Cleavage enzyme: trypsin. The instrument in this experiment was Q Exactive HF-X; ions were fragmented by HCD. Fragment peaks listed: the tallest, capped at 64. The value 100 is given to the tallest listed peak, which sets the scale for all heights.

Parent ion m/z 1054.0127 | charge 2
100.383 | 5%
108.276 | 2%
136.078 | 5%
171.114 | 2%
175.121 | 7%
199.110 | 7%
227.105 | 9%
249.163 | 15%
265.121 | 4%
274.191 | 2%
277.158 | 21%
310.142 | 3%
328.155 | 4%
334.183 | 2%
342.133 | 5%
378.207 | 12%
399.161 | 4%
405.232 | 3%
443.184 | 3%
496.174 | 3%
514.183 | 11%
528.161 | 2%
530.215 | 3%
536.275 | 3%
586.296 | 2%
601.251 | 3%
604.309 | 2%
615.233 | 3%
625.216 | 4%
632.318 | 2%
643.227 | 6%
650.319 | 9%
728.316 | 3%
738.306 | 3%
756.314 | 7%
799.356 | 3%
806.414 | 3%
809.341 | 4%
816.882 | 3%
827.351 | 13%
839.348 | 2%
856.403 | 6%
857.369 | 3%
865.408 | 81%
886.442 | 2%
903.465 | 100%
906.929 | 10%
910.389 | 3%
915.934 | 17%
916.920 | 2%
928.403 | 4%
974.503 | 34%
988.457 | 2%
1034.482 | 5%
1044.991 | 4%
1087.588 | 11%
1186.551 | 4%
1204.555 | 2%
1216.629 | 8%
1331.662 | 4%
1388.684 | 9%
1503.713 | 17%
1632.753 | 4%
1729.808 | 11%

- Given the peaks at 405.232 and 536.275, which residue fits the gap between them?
  Observed 131.043, residue mass 131.040, matched to methionine (M).

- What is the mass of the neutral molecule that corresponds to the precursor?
  Computed: 2106.011 Da. Method: (m/z − 1.00728) × 2.

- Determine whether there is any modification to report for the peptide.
  Yes. To be listed: deamidation on N6.

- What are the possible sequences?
  IYTPEN(deam)GDELAPGVNMMVR, 99%

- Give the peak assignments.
  136.08 = Y immonium; 171.11 = int TP-CO; 175.12 = y1+; 199.11 = int TP; 227.11 = int PE; 249.16 = a2+; 265.12 = int YT; 274.19 = y2+; 277.16 = b2+; 310.14 = int TPE-H2O; 328.16 = int TPE; 342.13 = int PEN(deam); 378.21 = b3+; 405.23 = y3+; 443.18 = int TPEN(deam); 514.18 = int PEN(deam)GD; 536.28 = y4+; 586.30 = b5-H2O+; 604.31 = b5+; 643.23 = int PEN(deam)GDE; 650.32 = y5+; 806.41 = y7+; 816.88 = y15++; 856.40 = y16-H2O++; 865.41 = y16++; 886.44 = y8-NH3+; 903.47 = y8+; 906.93 = y17-H2O++; 915.93 = y17++; 974.50 = y9+; 988.46 = y18-H2O++; 1087.59 = y10+; 1186.55 = b11-H2O+; 1204.56 = b11+; 1216.63 = y11+; 1331.66 = y12+; 1388.68 = y13+; 1503.71 = y14+; 1632.75 = y15+; 1729.81 = y16+

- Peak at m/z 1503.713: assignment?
  m/z 1503.713: y14+, the last 14 residues (NGDELAPGVNMMVR), charge 1+.

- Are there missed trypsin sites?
  Zero missed sites.